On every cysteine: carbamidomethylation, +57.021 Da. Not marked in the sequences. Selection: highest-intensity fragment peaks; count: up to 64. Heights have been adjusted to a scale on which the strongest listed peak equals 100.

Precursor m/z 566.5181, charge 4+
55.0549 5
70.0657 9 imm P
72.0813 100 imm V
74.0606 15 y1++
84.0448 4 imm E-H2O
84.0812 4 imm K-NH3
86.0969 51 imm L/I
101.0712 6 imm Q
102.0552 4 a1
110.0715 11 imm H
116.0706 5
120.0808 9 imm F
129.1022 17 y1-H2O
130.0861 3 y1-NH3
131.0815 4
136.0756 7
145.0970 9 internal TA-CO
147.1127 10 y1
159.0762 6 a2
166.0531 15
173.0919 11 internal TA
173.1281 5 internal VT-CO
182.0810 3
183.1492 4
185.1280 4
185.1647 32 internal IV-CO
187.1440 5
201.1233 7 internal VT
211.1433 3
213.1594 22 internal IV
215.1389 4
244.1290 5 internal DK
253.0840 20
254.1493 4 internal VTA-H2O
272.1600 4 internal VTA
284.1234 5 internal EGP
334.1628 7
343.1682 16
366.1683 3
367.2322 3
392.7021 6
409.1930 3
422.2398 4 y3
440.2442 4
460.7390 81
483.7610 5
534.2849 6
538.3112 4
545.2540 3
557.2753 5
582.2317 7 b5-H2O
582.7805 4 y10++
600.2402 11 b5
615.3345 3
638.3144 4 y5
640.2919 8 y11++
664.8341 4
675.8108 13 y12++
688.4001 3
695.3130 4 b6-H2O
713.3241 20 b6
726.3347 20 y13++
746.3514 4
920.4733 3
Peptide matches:
1. EGHEFIVTADKEGPDSEFQK	highly likely
Chemical formula: C99H147N25O36; Calculated mass: 2262.0441 Da; Error: -0.3 ppm; Explained intensity: 65%; Backbone bonds with an ion: 9 of 19; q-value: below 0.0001; Protein: Formate dehydrogenase (CNAG_06672, J9VNC5); Protein positions: 38-57; Taxon: Cryptococcus neoformans; Precursor neutral mass: 2262.043 Da

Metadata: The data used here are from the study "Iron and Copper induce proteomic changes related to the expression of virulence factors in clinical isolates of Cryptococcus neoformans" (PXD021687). Biological source: Cryptococcus neoformans VNI. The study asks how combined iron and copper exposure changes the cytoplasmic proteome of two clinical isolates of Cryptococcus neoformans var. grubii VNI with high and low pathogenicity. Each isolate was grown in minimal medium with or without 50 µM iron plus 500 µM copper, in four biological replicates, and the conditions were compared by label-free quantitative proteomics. The proteins were cleaved with trypsin. MS instrument: Q Exactive HF.